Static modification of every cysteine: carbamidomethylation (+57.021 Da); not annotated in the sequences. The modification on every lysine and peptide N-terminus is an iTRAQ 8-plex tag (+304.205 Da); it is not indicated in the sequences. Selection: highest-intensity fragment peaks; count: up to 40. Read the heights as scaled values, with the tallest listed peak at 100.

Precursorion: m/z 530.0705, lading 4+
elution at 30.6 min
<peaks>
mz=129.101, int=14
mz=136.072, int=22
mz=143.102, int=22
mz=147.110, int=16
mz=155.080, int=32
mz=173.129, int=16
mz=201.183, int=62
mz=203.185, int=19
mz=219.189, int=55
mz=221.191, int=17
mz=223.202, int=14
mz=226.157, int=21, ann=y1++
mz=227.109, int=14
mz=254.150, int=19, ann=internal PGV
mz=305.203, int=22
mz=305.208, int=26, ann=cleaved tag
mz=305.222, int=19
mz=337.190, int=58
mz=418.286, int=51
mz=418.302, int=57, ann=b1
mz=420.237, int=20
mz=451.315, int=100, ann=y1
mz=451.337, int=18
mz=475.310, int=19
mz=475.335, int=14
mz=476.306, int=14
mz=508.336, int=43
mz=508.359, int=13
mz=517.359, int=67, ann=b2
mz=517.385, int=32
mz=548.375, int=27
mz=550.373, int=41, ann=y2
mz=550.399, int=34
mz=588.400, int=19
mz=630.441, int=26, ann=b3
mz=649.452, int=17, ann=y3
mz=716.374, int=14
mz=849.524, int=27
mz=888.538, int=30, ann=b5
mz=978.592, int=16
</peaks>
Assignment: LVLEEPEPGVTVVK
Confidence: 90%
PTMs: only the fixed ones
Monoisotopic mass: 2116.2605 Da
Matched intensity: 35%
Observed mass: 2116.253 Da

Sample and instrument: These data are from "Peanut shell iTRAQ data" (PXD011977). Source organism: Arachis hypogaea. Conditions of this sample: run type: fraction series; material: shell; extract: high-pH reversed-phase peptide fraction; itraq channels: mixed treatment conditions. For digestion, trypsin was used. The instrument used was TripleTOF 5600.